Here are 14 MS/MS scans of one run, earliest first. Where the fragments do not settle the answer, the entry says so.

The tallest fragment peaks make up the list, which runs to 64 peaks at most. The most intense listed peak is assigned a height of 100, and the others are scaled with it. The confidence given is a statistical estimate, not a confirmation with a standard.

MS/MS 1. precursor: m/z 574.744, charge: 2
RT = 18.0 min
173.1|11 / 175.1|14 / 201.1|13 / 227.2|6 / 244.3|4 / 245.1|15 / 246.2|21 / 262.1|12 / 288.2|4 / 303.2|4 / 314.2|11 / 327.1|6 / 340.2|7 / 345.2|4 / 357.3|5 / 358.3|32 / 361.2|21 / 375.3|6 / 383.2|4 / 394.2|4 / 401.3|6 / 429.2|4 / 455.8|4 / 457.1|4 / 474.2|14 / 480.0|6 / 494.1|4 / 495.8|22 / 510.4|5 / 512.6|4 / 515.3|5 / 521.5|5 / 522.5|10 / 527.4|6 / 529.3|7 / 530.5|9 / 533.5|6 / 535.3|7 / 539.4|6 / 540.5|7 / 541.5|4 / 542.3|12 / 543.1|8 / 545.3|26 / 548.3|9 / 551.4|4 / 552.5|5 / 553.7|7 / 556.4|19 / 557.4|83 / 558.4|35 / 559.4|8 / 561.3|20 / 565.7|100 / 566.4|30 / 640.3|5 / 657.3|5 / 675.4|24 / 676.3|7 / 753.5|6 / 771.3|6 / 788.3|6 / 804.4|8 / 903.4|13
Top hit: GDGDENSIDAR
P(correct): 99%
Peak assignments:
| m/z | ion |
|---|---|
| 173.1 | b2 |
| 175.1 | y1 |
| 246.2 | y2 |
| 327.1 | b4-18 |
| 345.2 | b4 |
| 361.2 | y3 |
| 474.2 | b5 |
| 561.3 | y5 |
| 565.7 | precursor-18(2+) |
| 675.4 | y6 |
| 676.3 | y6 isotope |
| 771.3 | b8-17 |
| 788.3 | b8 |
| 804.4 | y7 |
| 903.4 | b9 |

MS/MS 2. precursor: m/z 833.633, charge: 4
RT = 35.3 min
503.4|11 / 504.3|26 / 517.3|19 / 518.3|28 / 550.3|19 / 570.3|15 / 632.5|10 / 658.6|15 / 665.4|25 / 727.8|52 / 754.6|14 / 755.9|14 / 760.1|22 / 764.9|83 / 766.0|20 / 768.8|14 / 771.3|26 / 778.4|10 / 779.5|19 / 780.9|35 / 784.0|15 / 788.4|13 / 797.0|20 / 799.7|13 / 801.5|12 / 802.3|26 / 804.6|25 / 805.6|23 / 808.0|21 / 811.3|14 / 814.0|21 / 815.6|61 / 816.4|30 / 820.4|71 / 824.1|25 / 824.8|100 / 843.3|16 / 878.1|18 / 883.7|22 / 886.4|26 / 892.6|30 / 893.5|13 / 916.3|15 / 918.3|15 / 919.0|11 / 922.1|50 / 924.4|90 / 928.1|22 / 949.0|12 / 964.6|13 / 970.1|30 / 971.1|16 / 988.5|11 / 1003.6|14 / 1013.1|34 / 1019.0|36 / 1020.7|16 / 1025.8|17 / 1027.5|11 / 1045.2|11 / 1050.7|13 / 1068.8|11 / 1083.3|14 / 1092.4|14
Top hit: EFFHNEDREENLNQHQDKQNIDNTTSK picked at isotope +1
P(correct): 75%
Other possibilities: EFFHNEDREENLN(deam)QHQDKQNIDNTTSK (confidence 15%)
The 1 Da shift has two readings: isotope or deamidation.
Peak assignments, assuming the first:
| m/z | ion |
|---|---|
| 550.3 | y5 |
| 665.4 | y6 |
| 764.9 | y13(2+) |
| 778.4 | y7 |
| 780.9 | b12(2+) |
| 804.6 | b6 |
| 892.6 | y8 |
| 893.5 | y8 isotope |
| 924.4 | y23(3+) |
| 970.1 | y24(3+) |
| 1019.0 | y25(3+) |
| 1020.7 | y9 |
| 1092.4 | b17(2+) |

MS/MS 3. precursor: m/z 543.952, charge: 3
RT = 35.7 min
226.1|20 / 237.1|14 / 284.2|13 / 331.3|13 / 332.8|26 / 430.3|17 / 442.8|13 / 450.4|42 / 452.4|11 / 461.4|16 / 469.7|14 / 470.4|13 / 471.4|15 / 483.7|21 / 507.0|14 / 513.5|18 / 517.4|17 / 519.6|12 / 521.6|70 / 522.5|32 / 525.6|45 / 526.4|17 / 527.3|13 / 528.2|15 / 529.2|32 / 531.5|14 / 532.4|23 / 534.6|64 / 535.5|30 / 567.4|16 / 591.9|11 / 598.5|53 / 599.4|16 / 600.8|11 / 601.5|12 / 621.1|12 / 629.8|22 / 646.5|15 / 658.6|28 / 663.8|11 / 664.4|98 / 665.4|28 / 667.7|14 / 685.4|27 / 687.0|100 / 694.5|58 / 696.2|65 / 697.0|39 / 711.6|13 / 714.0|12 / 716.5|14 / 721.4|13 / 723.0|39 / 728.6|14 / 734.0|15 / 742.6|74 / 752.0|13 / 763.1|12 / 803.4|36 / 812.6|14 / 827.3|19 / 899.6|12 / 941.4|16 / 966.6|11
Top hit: (cam)-GKEGFINYPHSPVK
P(correct): 45%
Other possibilities: GK(cam)EGFINYPHSPVK (confidence 25%)
The site of the modification is ambiguous.
Peak assignments, assuming the first:
| m/z | ion |
|---|---|
| 226.1 | b2-17 |
| 332.8 | y6(2+) |
| 430.3 | y4 |
| 471.4 | y8(2+) |
| 483.7 | b8(2+) |
| 528.2 | y9(2+) |
| 532.4 | b9(2+) |
| 567.4 | y5 |
| 600.8 | b10(2+) |
| 629.8 | y11(2+) |
| 664.4 | y6 |
| 665.4 | y6 isotope |
| 694.5 | y12(2+) |
| 742.6 | b13(2+) |
| 803.4 | b7 |
| 827.3 | y7 |
| 941.4 | y8 |
| 966.6 | b8 |

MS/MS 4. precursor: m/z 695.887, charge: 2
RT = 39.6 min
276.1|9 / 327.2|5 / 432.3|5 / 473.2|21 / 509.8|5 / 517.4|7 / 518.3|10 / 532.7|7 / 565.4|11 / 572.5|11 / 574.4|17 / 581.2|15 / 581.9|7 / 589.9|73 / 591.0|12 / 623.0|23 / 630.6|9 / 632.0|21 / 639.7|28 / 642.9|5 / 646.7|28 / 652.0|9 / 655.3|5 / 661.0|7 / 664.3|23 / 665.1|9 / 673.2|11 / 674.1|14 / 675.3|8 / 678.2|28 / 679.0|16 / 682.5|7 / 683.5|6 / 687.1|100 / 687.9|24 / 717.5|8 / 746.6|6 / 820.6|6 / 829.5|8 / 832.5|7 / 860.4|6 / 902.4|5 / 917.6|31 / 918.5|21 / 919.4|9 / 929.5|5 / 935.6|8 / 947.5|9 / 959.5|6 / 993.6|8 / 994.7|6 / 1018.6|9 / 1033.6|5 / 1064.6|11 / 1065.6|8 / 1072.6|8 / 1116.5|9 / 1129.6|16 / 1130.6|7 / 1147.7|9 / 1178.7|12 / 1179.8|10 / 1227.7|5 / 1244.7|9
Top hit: VINFGNK(cam)ELTAK
P(correct): 50%
Other possibilities: VINFGNKE(cam)LTAK (confidence 20%)
The site of the modification is ambiguous.
Peak assignments, assuming the first:
| m/z | ion |
|---|---|
| 327.2 | b3 |
| 432.3 | y4 |
| 589.9 | y10(2+) |
| 623.0 | b11(2+) |
| 646.7 | y11(2+) |
| 687.1 | precursor-18(2+) |
| 746.6 | y6 |
| 860.4 | y7 |
| 917.6 | y8 |
| 918.5 | y8 isotope |
| 959.5 | b8 |
| 1064.6 | y9 |
| 1065.6 | y9 isotope |
| 1072.6 | b9 |
| 1178.7 | y10 |
| 1179.8 | y10 isotope |
| 1227.7 | b11-17 |
| 1244.7 | b11 |

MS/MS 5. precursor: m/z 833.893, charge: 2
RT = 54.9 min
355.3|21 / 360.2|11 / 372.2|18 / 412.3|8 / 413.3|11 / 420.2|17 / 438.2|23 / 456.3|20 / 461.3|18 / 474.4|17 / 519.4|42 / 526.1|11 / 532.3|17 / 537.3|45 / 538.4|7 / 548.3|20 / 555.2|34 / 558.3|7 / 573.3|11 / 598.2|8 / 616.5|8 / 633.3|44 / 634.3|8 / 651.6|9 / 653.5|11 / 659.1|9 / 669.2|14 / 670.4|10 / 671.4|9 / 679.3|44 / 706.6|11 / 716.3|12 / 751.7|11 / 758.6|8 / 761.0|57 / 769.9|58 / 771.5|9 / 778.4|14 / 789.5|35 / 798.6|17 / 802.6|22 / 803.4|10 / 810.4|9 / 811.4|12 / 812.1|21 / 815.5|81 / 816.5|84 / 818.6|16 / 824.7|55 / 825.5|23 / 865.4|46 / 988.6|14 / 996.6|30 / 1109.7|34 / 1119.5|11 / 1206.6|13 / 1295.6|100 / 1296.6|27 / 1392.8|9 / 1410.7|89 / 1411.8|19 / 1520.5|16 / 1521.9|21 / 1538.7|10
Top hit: KQN(deam)GELMSVMSQGEK
P(correct): 98%
Peak assignments:
| m/z | ion |
|---|---|
| 355.3 | b3-17 |
| 372.2 | b3 |
| 412.3 | b4-17 |
| 461.3 | y4 |
| 548.3 | y5 |
| 555.2 | y10(2+) |
| 558.3 | b5 |
| 653.5 | b6-18 |
| 679.3 | y6 |
| 761.0 | b14(2+) or y14-18(2+) |
| 769.9 | y14(2+) |
| 778.4 | y7 |
| 802.6 | b7 |
| 803.4 | b7 isotope |
| 824.7 | precursor-18(2+) |
| 865.4 | y8 |
| 988.6 | b9 |
| 996.6 | y9 |
| 1109.7 | y10 |
| 1119.5 | b10 |
| 1206.6 | b11 |
| 1295.6 | y12 |
| 1296.6 | y12 isotope |
| 1410.7 | y13 |
| 1411.8 | y13 isotope |
| 1538.7 | y14 |

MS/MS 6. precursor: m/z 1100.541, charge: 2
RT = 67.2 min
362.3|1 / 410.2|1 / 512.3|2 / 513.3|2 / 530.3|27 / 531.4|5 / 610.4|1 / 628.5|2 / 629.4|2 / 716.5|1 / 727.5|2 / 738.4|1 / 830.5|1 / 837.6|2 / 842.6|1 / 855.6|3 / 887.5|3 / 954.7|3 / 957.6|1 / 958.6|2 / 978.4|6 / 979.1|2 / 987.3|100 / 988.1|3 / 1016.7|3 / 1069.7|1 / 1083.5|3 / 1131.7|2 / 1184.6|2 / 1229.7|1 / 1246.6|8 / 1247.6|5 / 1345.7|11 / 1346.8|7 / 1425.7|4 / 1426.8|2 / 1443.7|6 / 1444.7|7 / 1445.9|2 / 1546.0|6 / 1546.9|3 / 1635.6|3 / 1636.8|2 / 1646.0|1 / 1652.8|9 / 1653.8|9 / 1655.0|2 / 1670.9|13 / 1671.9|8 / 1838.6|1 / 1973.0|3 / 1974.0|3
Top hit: (cam)-GIPGSSVTVVDDEGNSVPANTK
P(correct): 70%
Peak assignments:
| m/z | ion |
|---|---|
| 362.3 | y3 |
| 512.3 | y5-18 |
| 530.3 | y5 |
| 531.4 | y5 isotope |
| 629.4 | y6 |
| 716.5 | y7 |
| 738.4 | b8-18 |
| 830.5 | y8 |
| 855.6 | b9 |
| 887.5 | y9 |
| 954.7 | b10 |
| 987.3 | y20(2+) |
| 1016.7 | y10 |
| 1069.7 | b11 |
| 1184.6 | b12 |
| 1246.6 | y12 |
| 1247.6 | y12 isotope |
| 1345.7 | y13 |
| 1346.8 | y13 isotope |
| 1444.7 | y14 |
| 1445.9 | y14 isotope |
| 1546.0 | y15 |
| 1546.9 | y15 isotope |
| 1652.8 | b17-18 |
| 1670.9 | b17 |
| 1671.9 | b17 isotope |
| 1973.0 | y20 |
| 1974.0 | y20 isotope |

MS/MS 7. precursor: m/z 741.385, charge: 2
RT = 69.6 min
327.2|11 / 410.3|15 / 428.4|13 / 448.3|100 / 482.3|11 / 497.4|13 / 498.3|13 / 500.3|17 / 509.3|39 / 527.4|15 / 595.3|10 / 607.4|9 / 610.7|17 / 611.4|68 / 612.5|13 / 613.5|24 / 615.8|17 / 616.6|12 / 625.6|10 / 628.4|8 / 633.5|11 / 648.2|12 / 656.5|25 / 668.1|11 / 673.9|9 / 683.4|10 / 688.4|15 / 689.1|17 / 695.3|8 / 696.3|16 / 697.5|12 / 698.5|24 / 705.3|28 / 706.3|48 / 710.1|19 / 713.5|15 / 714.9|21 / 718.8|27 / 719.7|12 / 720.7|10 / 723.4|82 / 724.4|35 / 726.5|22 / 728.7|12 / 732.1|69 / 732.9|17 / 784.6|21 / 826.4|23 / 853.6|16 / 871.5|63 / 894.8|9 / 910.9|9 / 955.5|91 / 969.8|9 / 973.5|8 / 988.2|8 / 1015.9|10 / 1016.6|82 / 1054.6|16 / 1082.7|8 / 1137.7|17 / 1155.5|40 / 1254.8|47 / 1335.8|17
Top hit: (cam)-AVVTVEQSYPGFK
P(correct): 70%
Peak assignments:
| m/z | ion |
|---|---|
| 327.2 | b3 |
| 410.3 | b4-18 |
| 428.4 | b4 |
| 448.3 | y4 |
| 509.3 | b5-18 |
| 527.4 | b5 |
| 611.4 | y5 |
| 612.5 | y5 isotope |
| 656.5 | b6 |
| 698.5 | y6 |
| 732.1 | precursor-18(2+) |
| 784.6 | b7 |
| 826.4 | y7 |
| 853.6 | b8-18 |
| 871.5 | b8 |
| 955.5 | y8 |
| 1016.6 | b9-18 |
| 1054.6 | y9 |
| 1155.5 | y10 |
| 1254.8 | y11 |
| 1335.8 | b12 |

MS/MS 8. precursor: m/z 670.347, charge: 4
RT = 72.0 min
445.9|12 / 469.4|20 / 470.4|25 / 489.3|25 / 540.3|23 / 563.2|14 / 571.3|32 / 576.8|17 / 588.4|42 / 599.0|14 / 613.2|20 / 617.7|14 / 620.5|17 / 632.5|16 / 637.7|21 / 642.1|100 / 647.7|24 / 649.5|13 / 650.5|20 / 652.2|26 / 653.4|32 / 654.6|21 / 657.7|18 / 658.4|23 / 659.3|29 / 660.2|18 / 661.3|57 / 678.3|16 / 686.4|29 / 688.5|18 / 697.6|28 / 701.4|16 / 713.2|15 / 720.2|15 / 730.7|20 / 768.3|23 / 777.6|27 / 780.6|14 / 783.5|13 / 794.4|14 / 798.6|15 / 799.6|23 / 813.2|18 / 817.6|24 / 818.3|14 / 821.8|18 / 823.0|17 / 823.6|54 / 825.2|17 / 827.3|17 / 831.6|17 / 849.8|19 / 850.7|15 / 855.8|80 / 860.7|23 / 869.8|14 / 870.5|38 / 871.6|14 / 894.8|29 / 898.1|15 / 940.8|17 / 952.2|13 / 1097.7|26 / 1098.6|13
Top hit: LPSKDHPDYADLEKETHLVISNR picked at isotope +1
P(correct): 99%
Peak assignments:
| m/z | ion |
|---|---|
| 489.3 | y4 |
| 571.3 | y5-17 |
| 588.4 | y5 |
| 620.5 | b11(2+) |
| 678.3 | b6 |
| 701.4 | y6 |
| 720.2 | y12(2+) |
| 777.6 | y13(2+) |
| 813.2 | y14(2+) |
| 855.8 | y22(3+) |
| 869.8 | b15(2+) |
| 894.8 | y15(2+) |
| 952.2 | y16(2+) |

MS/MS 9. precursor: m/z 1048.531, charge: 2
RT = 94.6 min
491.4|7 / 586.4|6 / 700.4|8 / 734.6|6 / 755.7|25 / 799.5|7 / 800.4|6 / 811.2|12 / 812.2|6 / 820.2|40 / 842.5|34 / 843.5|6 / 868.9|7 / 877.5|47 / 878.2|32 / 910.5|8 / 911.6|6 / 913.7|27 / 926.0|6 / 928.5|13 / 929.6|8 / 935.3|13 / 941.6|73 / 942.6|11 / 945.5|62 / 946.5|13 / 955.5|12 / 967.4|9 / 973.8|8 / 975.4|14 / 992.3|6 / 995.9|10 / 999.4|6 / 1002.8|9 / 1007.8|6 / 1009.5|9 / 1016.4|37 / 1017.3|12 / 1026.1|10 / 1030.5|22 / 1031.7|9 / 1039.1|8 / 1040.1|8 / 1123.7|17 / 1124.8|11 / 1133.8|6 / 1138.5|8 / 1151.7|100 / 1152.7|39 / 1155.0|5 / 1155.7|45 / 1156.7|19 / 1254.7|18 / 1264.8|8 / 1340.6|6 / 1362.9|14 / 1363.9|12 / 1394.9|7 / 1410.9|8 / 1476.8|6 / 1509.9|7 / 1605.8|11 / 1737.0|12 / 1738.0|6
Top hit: (cam)-GLDDEVRVPLPNGGEMNVK
P(correct): 65%
Peak assignments:
| m/z | ion |
|---|---|
| 491.4 | y4 |
| 734.6 | y7 |
| 755.7 | y14(2+) |
| 811.2 | y15-18(2+) |
| 820.2 | y15(2+) |
| 842.5 | b7 |
| 843.5 | b7 isotope |
| 877.5 | y16(2+) |
| 913.7 | a8 |
| 928.5 | y9-17 |
| 929.6 | y9-17 isotope |
| 935.3 | y17(2+) |
| 941.6 | b8 |
| 942.6 | b8 isotope |
| 945.5 | y9 |
| 946.5 | y9 isotope |
| 1123.7 | a10 |
| 1133.8 | b10-18 |
| 1151.7 | b10 |
| 1152.7 | b10 isotope |
| 1155.7 | y11 |
| 1156.7 | y11 isotope |
| 1254.7 | y12 |
| 1362.9 | b12 |
| 1363.9 | b12 isotope |
| 1410.9 | y13 |
| 1476.8 | b14 |
| 1509.9 | y14 |
| 1605.8 | b15 |
| 1737.0 | b16 or y16-17 |

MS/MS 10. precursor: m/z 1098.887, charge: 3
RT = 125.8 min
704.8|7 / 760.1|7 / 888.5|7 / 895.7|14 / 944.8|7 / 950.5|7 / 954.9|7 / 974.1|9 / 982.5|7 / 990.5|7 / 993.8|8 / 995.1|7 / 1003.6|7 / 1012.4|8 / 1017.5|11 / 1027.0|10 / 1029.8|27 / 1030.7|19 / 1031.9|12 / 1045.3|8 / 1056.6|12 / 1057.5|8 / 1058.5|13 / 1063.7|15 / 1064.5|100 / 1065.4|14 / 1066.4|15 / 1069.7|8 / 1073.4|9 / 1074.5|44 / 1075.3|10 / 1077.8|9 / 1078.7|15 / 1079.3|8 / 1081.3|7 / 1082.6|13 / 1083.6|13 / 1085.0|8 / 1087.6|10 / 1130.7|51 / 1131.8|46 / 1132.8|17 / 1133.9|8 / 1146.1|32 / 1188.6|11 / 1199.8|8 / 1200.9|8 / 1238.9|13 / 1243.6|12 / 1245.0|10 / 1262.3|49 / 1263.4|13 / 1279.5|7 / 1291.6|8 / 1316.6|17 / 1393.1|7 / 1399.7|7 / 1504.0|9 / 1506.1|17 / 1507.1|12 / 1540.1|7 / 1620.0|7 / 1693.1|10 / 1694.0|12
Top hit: VGQSSDFDKLTLDVWTNGSITPQESVSLAAK picked at isotope +1
P(correct): 55%
Other possibilities: VGQSSDFDKLTLDVWTN(deam)GSITPQESVSLAAK (confidence 20%); VGQSSDFDKLTLDVWTNGSITPQ(deam)ESVSLAAK (confidence 5%)
Peak assignments, assuming the first:
| m/z | ion |
|---|---|
| 944.8 | y18(2+) |
| 982.5 | b18(2+) |
| 1029.8 | y10 |
| 1030.7 | y10 isotope |
| 1077.8 | b10 |
| 1082.6 | b20(2+) |
| 1130.7 | y11 |
| 1131.8 | y11 isotope |
| 1243.6 | y12 |
| 1291.6 | b12 |

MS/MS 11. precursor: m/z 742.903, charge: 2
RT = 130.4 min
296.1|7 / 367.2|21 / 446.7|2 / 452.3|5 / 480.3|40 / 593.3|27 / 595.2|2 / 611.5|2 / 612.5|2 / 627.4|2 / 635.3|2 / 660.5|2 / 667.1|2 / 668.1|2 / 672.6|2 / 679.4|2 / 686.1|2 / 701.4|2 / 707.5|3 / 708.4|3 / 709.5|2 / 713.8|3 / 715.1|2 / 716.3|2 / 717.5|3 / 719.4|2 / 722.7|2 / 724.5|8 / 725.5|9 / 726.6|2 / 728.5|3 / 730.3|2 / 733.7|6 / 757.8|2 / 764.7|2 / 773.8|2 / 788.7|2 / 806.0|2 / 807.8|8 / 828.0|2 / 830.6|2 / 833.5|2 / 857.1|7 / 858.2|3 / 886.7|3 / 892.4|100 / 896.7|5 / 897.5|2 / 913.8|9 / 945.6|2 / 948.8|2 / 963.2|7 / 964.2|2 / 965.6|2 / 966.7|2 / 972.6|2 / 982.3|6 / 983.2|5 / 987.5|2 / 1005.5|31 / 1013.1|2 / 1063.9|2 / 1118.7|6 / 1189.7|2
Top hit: (+26)-LGVAIIPC(cam)SEMLR
P(correct): 40%
Peak assignments:
| m/z | ion |
|---|---|
| 296.1 | b3 |
| 367.2 | b4 |
| 452.3 | a5 |
| 480.3 | b5 |
| 593.3 | b6 |
| 635.3 | y5 |
| 892.4 | y7 |
| 1005.5 | y8 |
| 1118.7 | y9 |

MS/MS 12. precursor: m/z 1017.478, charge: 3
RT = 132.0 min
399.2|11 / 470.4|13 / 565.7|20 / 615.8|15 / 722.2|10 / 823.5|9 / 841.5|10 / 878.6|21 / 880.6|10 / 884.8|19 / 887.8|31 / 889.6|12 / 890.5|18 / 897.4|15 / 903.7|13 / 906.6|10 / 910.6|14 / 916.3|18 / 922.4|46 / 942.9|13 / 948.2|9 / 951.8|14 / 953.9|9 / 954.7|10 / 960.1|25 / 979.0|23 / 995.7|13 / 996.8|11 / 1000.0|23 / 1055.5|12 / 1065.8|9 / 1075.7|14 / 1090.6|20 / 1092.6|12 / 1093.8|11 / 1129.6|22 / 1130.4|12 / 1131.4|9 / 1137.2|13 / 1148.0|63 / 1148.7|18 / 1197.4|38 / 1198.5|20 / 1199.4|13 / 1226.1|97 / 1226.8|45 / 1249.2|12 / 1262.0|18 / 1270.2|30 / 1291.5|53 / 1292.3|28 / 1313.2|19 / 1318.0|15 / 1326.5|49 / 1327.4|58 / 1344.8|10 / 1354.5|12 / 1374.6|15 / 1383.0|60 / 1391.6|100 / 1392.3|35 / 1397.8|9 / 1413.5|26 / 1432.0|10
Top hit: (cam)-VLEAMGVDYIDESEVLTPADEEYHLR
P(correct): 30%
Peak assignments:
| m/z | ion |
|---|---|
| 399.2 | b3 |
| 470.4 | b4 |
| 615.8 | y10(2+) |
| 1129.6 | y9 |
| 1130.4 | y9 isotope |
| 1148.7 | b10 |
| 1197.4 | y20(2+) |
| 1226.1 | y21(2+) |
| 1291.5 | y22(2+) |
| 1326.5 | y23(2+) |
| 1374.6 | b12-18 |
| 1391.6 | y24(2+) |

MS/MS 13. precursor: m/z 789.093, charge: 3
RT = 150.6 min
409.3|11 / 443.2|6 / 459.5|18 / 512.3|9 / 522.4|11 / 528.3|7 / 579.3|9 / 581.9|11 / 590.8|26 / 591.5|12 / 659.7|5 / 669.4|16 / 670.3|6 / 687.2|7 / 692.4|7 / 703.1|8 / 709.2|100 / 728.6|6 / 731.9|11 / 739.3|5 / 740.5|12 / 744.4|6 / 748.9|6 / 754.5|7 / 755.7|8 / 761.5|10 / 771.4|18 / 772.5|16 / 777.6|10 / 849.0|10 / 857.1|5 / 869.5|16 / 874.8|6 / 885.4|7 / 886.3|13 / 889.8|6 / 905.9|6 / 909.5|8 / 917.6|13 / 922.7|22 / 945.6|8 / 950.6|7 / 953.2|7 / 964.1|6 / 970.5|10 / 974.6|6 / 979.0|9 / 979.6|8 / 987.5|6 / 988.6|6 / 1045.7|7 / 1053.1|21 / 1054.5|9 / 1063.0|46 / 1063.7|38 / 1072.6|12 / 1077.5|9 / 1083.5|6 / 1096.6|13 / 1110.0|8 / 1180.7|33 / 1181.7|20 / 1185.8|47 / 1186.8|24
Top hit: (+26)-DVPQIIWHGLPLTEAFLFSR
P(correct): 85%
Peak assignments:
| m/z | ion |
|---|---|
| 409.3 | y3 |
| 522.4 | y4 |
| 579.3 | b5 |
| 581.9 | y10-18(2+) |
| 590.8 | y10(2+) |
| 669.4 | y5 |
| 670.3 | y5 isotope |
| 692.4 | b6 |
| 709.2 | y18(3+) |
| 740.5 | y6 |
| 744.4 | y13(2+) |
| 748.9 | b13(2+) |
| 849.0 | b15(2+) |
| 869.5 | y7 |
| 922.7 | b16(2+) |
| 950.6 | y16(2+) |
| 970.5 | y8 |
| 979.0 | b17(2+) |
| 1063.0 | y18(2+) |
| 1072.6 | b9 |
| 1096.6 | b19(2+) |
| 1180.7 | y10 |
| 1181.7 | y10 isotope |
| 1185.8 | b10 |
| 1186.8 | b10 isotope |

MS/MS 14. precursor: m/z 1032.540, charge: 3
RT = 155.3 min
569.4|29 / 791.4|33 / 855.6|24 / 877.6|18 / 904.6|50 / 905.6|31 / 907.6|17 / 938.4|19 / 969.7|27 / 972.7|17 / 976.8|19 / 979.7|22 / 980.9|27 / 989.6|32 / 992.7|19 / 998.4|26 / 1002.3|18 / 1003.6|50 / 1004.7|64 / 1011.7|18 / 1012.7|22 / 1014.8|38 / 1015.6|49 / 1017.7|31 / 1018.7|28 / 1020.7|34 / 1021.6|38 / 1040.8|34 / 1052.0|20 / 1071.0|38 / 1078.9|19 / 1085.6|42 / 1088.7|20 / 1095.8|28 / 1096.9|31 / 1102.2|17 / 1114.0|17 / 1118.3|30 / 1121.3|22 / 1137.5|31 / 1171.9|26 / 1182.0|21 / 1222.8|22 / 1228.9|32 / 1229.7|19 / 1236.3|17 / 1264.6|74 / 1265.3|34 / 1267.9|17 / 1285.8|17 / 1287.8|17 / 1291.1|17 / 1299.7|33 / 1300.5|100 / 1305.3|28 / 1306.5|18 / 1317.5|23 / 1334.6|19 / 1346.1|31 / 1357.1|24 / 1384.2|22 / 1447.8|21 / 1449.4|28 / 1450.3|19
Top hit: LQANAAPIQLPIGAEDEFEAIIDLVEM(cam)K
P(correct): 15%
Other possibilities: LQANAAPIQLPIGAEDEFEAIID(cam)LVEMK (confidence 10%); LQANAAPIQLPIGAEDEFEAIIDLVE(cam)MK (confidence 10%)
The site of the modification is ambiguous.
Peak assignments, assuming the first:
| m/z | ion |
|---|---|
| 569.4 | b6 |
| 791.4 | y6 |
| 904.6 | y7 |
| 905.6 | y7 isotope |
| 907.6 | b9 |
| 1003.6 | b10-17 |
| 1004.7 | b19(2+) |
| 1017.7 | y8 |
| 1020.7 | b10 |
| 1088.7 | y9 |
| 1096.9 | b21(2+) |
| 1264.6 | y22(2+) |
| 1287.8 | b13 |
| 1299.7 | y23(2+) |

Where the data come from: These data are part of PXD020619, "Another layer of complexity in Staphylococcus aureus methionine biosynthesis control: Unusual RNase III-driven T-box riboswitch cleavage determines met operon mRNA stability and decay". The sample was prepared from Staphylococcus aureus subsp. aureus str. Newman. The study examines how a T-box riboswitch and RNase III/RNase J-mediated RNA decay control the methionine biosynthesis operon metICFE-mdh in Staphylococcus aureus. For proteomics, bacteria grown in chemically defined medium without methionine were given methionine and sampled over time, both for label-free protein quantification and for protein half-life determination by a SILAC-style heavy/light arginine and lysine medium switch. Sample conditions: strain: Newman; material: cells; medium: chemically defined medium without methionine; treatment: methionine addition after methionine deprivation; dose: 10 mM methionine; time: 240 min after methionine addition; method: Orbitrap Elite, label-free. The proteins were cleaved with trypsin. For these spectra the fragmentation method was CID. MS2 resolution: low (0.5 m/z tolerance).